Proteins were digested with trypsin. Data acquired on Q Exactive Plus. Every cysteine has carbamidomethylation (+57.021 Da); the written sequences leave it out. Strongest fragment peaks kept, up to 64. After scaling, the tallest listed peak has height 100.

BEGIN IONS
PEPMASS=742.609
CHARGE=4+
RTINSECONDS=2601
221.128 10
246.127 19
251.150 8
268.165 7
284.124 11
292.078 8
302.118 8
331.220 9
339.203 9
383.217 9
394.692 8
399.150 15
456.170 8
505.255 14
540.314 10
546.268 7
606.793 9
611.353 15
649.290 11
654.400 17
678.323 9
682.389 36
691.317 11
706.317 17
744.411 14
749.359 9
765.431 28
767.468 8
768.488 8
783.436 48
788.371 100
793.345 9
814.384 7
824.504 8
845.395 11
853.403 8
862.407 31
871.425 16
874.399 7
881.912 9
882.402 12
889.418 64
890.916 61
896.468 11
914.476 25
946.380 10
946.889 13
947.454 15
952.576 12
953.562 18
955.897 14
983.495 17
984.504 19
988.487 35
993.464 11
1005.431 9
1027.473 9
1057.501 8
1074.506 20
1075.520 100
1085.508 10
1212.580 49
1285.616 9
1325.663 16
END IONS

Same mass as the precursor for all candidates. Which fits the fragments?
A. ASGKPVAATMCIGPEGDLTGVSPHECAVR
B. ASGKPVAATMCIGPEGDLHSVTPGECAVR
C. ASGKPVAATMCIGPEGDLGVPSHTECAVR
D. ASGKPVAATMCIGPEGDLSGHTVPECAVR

Option B.

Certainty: 99%
Assignments:
221.128: b5++
251.150: internal LH
268.165: internal PVA
284.124: internal GPE
292.078: internal MC
339.203: internal PVAA
383.217: b9-H2O++
394.692: y7++
399.150: internal PEGD
505.255: y4
540.314: b6
606.793: y11++
611.353: b7
649.290: internal PEGDLH
682.389: b8
691.317: y6
749.359: y14++
765.431: b9-H2O
783.436: b9
788.371: y7
853.403: y16-H2O++
862.407: y16++
881.912: y17-H2O++
882.402: y17-NH3++
889.418: y8
890.916: y17++
896.468: b10-H2O
914.476: b10
947.454: y18++
988.487: y9
1027.473: y19++
1074.506: b11
1075.520: y10
1212.580: y11
1325.663: y12